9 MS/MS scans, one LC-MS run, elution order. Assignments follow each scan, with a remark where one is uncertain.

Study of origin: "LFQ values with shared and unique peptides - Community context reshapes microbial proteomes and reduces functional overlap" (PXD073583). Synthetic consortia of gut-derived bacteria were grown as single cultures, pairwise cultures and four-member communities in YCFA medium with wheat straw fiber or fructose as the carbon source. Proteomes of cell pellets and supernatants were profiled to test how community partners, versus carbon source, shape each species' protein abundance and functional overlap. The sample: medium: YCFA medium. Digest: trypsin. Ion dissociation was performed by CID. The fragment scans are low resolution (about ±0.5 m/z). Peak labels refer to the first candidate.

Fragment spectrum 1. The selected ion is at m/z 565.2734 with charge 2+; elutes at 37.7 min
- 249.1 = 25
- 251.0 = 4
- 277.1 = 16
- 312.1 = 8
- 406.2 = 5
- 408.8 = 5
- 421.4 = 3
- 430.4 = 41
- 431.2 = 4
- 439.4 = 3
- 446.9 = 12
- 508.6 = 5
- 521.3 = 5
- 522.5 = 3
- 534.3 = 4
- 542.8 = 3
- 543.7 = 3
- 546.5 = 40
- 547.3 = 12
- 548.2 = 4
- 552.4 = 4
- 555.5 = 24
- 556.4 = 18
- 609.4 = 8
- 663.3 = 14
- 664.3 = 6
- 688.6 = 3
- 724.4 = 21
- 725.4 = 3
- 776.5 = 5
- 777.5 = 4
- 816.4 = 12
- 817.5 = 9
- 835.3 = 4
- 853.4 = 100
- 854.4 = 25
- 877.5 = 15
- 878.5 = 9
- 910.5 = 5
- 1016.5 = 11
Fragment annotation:
853.4 y7
249.1 a2
724.4 y6
277.1 b2
1016.5 y8
609.4 y5
521.3 b4
406.2 b3
835.3 y7-H2O
534.3 y4-H2O
552.4 y4
725.4 y6 iso1
Top hit: LYEN(+0.98)GYIEK
Assignment confidence: 0.99
Not ruled out: nothing close
Elemental formula: C52H76N10O18
Protein match: Methionyl-tRNA synthetase (SAMN02745229_03017, A0A1M6AS48)
Protein positions: 135-143
Precursor neutral mass: 1128.532 Da

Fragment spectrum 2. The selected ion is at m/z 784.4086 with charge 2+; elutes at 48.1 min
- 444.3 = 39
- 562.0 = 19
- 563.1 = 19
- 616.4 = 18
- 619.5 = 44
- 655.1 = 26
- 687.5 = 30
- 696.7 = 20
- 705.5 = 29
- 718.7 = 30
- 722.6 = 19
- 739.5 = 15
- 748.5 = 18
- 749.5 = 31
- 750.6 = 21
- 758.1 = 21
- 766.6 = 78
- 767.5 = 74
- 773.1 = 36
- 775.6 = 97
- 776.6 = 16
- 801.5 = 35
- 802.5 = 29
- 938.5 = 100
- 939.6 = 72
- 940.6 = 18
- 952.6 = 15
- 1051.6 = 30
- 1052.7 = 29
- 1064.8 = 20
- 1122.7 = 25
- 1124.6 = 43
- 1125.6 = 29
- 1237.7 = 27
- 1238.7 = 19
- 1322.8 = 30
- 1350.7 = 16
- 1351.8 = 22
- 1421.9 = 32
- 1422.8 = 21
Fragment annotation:
938.5 y9
775.6 precursor-H2O^2+
939.6 y9 iso1
619.5 y12^2+ or b13^2+
1124.6 b12
444.3 y4
801.5 y8
1421.9 b15
1051.6 y10
687.5 y7
1322.8 a14
1125.6 b12 iso1
705.5 y14^2+
1237.7 y12 or b13
655.1 y13^2+
1122.7 y11
1422.8 b15 iso1
562.0 y11^2+
616.4 y6
1350.7 b14
952.6 b10
Top hit: ASTAN(+0.98)AIHNAGDLLAK
Assignment confidence: 0.98
Not ruled out: nothing close
Elemental formula: C66H110N20O24
Protein match: PTS system, fructose-specific IIC component (SAMN02745229_00588, A0A1M5TQ28)
Protein positions: 248-263
Precursor neutral mass: 1566.803 Da

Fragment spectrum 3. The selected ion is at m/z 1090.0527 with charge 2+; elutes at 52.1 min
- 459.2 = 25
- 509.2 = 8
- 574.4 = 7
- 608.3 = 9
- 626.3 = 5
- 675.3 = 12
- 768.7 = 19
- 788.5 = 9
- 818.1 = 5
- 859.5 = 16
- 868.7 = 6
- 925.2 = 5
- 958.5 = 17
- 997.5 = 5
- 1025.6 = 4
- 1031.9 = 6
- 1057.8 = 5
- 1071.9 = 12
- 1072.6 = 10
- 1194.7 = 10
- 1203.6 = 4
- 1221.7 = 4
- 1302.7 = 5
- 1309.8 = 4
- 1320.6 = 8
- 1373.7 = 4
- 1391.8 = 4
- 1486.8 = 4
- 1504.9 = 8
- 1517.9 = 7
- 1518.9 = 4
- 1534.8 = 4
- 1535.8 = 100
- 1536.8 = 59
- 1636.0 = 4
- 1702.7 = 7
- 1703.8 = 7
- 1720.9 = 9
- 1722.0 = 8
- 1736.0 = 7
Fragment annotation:
1535.8 y15
1536.8 y15 iso1
459.2 y5
768.7 y15^2+
958.5 y10
859.5 y9
675.3 y7
1194.7 y12
1720.9 b17
788.5 y8
1504.9 b15
1722.0 b17 iso1
1320.6 b13
1736.0 y17
574.4 y6
868.7 y17^2+
626.3 b7-H2O
1057.8 y11
925.2 y18^2+
818.1 y16^2+
1302.7 b13-H2O
1309.8 y13
1221.7 b12
1203.6 b12-H2O
1486.8 b15-H2O
1025.6 y21^2+
1373.7 b14-H2O
1391.8 b14
Top hit: EGGSITVPEDHVVAITN(+0.98)GGGIR
Assignment confidence: 0.99
Not ruled out: nothing close
Elemental formula: C92H151N27O34
Protein match: 5'-nucleotidase (SAMN02745229_03951, A0A1M6FPE3)
Protein positions: 367-388
Precursor neutral mass: 2178.091 Da

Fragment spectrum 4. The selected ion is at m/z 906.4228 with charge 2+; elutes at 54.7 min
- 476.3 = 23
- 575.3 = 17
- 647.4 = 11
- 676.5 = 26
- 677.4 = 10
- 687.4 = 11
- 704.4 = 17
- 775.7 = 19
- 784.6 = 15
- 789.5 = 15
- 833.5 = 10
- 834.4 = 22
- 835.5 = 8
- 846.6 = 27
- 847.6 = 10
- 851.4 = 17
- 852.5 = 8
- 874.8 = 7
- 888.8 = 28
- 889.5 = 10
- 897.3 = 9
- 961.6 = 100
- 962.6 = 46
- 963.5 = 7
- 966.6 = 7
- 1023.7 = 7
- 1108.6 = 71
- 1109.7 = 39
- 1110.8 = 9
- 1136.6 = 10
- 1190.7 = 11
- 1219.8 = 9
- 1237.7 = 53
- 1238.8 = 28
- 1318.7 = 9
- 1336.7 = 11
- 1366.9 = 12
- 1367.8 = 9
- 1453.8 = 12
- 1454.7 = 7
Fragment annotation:
961.6 y9
1108.6 y10
1237.7 y11
962.6 y9 iso1
1109.7 y10 iso1
1238.8 y11 iso1
846.6 y8
676.5 y6
476.3 y4
834.4 b7-NH3
851.4 b7
704.4 b6
575.3 b5 or y5
784.6 y14^2+
789.5 y7
1366.9 y12
1453.8 y13
1336.7 b12
687.4 b6-NH3
1136.6 b10
833.5 b7-H2O
847.6 y8 iso1
677.4 y6 iso1
1219.8 y11-H2O or b11-H2O
1318.7 b12-H2O
1367.8 y12 iso1
897.3 precursor-H2O^2+
852.5 b7 iso1
835.5 b7-NH3 iso1
966.6 b8
1454.7 y13 iso1
Top hit: LMNSEEFN(+0.98)GLTVEEAK
Assignment confidence: 0.99
Not ruled out: nothing close
Elemental formula: C77H122N18O30S
Protein match: Leucine--tRNA ligase (leuS, A0A1M6BID4)
Protein positions: 384-399
Precursor neutral mass: 1810.831 Da

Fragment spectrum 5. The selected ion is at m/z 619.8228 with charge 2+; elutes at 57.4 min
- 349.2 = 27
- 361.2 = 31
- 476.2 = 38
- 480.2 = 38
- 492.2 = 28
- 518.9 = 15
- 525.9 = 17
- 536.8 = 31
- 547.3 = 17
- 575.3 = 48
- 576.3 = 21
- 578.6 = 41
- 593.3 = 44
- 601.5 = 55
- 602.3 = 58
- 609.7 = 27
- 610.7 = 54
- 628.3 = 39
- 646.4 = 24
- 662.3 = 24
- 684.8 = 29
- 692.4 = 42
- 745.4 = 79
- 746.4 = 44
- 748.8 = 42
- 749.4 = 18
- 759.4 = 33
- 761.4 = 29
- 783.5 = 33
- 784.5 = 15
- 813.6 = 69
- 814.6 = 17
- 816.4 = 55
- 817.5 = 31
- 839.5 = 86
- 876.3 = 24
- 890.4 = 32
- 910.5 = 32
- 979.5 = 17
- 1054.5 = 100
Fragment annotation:
1054.5 y10
839.5 y7
610.7 precursor-H2O^2+
593.3 y5
692.4 y6
480.2 y4
759.4 b8
910.5 y8
890.4 b9
349.2 y3
646.4 b7
979.5 y9-H2O
547.3 b6
518.9 y10-H2O^2+
Top hit: ALGSAFVIMN(+0.98)SK
Assignment confidence: 0.95
Not ruled out: nothing close
Elemental formula: C55H91N13O17S
Protein match: Acetyl-CoA carboxylase, carboxyltransferase component (SAMN02745229_02303, A0A1M5ZIK5)
Protein positions: 371-382
Precursor neutral mass: 1237.631 Da

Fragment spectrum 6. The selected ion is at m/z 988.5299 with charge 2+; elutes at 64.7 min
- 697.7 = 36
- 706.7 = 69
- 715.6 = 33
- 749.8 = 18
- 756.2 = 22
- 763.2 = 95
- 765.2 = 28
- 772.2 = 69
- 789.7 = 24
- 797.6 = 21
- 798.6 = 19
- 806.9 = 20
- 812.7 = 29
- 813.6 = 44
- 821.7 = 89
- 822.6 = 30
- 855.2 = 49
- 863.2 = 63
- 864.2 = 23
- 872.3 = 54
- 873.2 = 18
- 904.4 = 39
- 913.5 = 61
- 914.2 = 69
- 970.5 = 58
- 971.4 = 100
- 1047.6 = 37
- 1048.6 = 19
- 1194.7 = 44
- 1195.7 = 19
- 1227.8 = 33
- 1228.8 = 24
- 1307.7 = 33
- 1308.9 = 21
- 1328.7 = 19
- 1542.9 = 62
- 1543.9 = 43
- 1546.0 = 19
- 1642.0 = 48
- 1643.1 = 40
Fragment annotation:
821.7 b15^2+
772.2 b14^2+
1542.9 b14
872.3 b16^2+
1642.0 b15
813.6 b7
1543.9 b14 iso1
1643.1 b15 iso1
715.6 b13^2+
1227.8 b11
812.7 b15-H2O^2+
1228.8 b11 iso1
1546.0 y14
1328.7 b12
Top hit: LGLM(+15.99)PERPAFVTTIVTTN
Assignment confidence: 0.85
Not ruled out: nothing close
Elemental formula: C88H146N22O27S
Protein match: Phosphoglucomutase (SAMN02745229_04039, A0A1M6G7G0)
Protein positions: 348-365
Precursor neutral mass: 1975.045 Da
Specificity: one end was not made by the enzyme

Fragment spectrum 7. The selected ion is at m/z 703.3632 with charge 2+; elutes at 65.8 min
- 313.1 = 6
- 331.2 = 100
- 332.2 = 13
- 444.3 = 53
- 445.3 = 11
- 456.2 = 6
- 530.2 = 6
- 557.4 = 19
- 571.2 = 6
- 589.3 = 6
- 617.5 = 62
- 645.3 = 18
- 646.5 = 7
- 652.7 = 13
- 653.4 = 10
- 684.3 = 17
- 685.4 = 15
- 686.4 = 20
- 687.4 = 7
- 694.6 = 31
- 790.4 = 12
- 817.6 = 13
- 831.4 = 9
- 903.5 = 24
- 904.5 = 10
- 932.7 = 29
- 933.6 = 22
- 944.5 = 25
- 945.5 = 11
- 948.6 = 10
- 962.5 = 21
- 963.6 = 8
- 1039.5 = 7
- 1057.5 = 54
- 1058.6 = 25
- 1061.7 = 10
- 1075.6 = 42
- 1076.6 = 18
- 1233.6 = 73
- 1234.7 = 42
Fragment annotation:
331.2 y3
1233.6 y11
617.5 y11^2+
1057.5 b10-H2O
444.3 y4
1234.7 y11 iso1
1075.6 b10
694.6 precursor-H2O^2+
932.7 y8
944.5 b9-H2O
933.6 y8 iso1
962.5 b9
686.4 y6-H2O
557.4 y5
1076.6 b10 iso1
684.3 b7-H2O
817.6 y7
652.7 y12^2+
445.3 y4 iso1
1061.7 y9
831.4 b8-H2O
963.6 b9 iso1
589.3 b6
456.2 b5-H2O
313.1 y3-H2O
571.2 b6-H2O
Top hit: TAN(+0.98)GEDIFLLPSK
Assignment confidence: 0.98
Not ruled out: nothing close
Elemental formula: C63H100N14O22
Protein match: Helicase HerA-like C-terminal domain-containing protein (SAMN02745229_01983, A0A1M5Z3N8)
Protein positions: 12-24
Precursor neutral mass: 1404.712 Da

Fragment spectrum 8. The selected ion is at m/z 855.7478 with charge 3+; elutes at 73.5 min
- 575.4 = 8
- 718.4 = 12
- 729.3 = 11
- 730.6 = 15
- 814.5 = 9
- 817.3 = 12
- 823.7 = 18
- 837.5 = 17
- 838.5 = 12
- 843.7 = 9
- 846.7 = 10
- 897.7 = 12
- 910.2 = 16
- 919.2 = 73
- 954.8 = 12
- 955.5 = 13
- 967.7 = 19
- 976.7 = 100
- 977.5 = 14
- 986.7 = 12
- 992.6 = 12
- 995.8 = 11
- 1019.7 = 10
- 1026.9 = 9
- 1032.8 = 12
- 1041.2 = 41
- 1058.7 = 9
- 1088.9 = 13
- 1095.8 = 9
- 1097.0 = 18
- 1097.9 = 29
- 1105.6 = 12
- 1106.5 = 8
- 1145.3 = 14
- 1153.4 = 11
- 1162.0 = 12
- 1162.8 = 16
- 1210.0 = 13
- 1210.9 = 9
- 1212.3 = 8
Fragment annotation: -
Top hit: unidentified
Precursor neutral mass: 2564.222 Da

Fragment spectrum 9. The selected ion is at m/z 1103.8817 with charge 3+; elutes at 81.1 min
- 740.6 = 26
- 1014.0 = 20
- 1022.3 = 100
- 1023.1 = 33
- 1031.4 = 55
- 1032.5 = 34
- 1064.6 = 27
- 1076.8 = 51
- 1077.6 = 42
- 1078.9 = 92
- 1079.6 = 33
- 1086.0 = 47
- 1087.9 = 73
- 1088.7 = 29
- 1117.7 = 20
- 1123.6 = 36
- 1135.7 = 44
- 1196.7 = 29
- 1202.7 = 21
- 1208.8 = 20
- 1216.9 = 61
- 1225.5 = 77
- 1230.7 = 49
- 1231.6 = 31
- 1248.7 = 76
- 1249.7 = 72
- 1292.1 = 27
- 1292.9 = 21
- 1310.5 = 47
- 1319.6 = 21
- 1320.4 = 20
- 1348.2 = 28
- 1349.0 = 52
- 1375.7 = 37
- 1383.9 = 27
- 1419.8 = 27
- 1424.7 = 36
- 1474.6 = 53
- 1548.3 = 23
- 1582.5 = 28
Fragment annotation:
1225.5 y22^2+
1248.7 b13
1087.9 y19^2+
1249.7 b13 iso1
1031.4 y18^2+
1474.6 b28^2+
1135.7 b12
1123.6 y20^2+
1582.5 b30^2+
1383.9 y25^2+
1064.6 b11
1319.6 y24^2+
1117.7 b12-H2O
Top hit: IGATTVEGMGFAIPISDVIDLIN(+0.98)DLM(+15.99)NEDTK
Assignment confidence: 0.25
Not ruled out: IGATTVEGMGFAIPISDVIDLINDLM(+15.99)N(+0.98)EDTK (0.15); IGATTVEGMGFAIPISDVIDLINDLM(+15.99)NEDTK isolated at M+1 (0.15)
The extra dalton could be deamidation or an isotope peak.
Precursor neutral mass: 3308.623 Da